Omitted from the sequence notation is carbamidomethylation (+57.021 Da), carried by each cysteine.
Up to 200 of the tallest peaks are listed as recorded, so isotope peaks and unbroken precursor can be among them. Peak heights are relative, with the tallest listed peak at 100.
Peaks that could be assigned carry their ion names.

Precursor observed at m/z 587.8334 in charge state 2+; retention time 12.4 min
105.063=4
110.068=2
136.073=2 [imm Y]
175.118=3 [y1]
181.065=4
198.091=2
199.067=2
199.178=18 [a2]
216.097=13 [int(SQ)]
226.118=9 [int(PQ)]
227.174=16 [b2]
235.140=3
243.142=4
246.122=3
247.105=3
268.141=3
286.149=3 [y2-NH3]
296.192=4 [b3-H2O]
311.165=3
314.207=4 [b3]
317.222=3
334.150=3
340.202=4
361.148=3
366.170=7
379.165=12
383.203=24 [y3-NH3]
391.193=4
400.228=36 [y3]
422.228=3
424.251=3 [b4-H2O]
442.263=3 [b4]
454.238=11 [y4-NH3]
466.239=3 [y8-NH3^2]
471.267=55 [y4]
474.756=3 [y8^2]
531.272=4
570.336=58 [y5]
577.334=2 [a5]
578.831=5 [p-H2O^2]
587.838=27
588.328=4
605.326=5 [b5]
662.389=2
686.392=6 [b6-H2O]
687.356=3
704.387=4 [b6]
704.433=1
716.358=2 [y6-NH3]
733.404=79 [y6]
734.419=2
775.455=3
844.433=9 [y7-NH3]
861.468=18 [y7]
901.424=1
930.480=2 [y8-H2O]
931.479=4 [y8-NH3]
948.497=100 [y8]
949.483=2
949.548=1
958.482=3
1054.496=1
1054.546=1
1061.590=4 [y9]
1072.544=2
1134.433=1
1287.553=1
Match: LLSQYVAPQR [99%]
Modifications: none
Calculated monoisotopic mass: 1173.6506 Da
Mass error: +1.4 ppm
Backbone bonds with an ion: 8 of 9
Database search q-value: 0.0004
Precursor neutral mass: 1173.652 Da

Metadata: The origin of the sample is Arabidopsis thaliana. Digestion enzyme: trypsin. MS/MS acquired on TripleTOF 5600.